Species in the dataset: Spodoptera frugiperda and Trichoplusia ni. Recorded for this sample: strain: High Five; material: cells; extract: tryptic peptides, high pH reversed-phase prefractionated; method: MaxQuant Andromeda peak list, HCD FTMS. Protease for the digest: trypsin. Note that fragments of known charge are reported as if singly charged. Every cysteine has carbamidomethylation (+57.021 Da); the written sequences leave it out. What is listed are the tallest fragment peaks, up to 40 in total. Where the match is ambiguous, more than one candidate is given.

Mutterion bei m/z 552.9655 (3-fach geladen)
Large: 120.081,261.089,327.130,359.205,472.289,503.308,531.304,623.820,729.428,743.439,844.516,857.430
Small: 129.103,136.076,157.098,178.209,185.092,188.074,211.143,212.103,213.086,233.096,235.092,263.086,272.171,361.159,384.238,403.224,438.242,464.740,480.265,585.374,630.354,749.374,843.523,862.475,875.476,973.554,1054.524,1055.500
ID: RGVAFPGGDAGSILSPR, 0.99
Elemental formula: C72H117N23O22
Monoisotopic mass: 1655.8744 Da
Precursor mass error: +0.2 ppm
Intensity explained: 61%
Bond coverage: 8 of 16
Observed mass: 1655.875 Da
Ion assignments: y2 = 272.171, y3 = 359.205, y4 = 472.289, y5 = 585.374, y7 = 729.428, b4 = 384.238, b5 = 531.304, b9 = 857.430, b10^2 = 464.740, b12-NH3 = 1055.500, a5 = 503.308, int GV-CO = 129.103, int GV = 157.098, int SP = 185.092, int PGG = 212.103, int PGGD = 327.130, Imm-F = 120.081